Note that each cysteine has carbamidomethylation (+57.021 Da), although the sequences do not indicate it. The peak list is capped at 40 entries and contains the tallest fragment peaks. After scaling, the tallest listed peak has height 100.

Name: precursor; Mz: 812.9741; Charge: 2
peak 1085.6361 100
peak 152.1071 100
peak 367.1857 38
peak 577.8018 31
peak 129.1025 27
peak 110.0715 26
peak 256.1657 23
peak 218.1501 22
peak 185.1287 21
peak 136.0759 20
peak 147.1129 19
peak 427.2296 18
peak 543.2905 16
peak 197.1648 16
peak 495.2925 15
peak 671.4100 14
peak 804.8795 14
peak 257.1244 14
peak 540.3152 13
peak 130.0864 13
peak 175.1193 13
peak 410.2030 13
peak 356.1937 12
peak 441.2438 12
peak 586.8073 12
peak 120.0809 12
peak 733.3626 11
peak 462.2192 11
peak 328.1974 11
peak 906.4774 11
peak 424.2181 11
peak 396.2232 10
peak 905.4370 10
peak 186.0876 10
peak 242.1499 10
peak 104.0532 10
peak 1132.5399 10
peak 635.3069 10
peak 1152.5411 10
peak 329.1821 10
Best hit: IAAANVPAFVSGK[+68.0262]ALK, high, 90%
Modified residues: crotonylation on K13
Elemental formula: C76H125N19O20
Calculated mass: 1623.9348 Da
Precursor error: -0.7 ppm
Explained intensity: 37%
Bond coverage: 6 of 15
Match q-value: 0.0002
Organism: Escherichia coli
Neutral mass: 1623.934 Da
Residues whose order the peaks leave open: I1-A2, A4-N5, P7-V10, S11-L15
Fragment matches: 1085.64 y10, 129.10 y1-18, 256.17 b3, 185.13 b2, 147.11 y1, 671.41 y6, 257.12 AAN internal, 540.32 b6, 130.09 y1-17, 356.19 AANV internal, 441.24 b5, 120.08 imm F, 424.22 b5-17

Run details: Sample species: Escherichia coli. Experimental condition: material: whole-cell protein; genotype: wild type; extract: crotonyl-lysine peptide enrichment. Digestion was done with trypsin. Instrument: Q Exactive, HCD.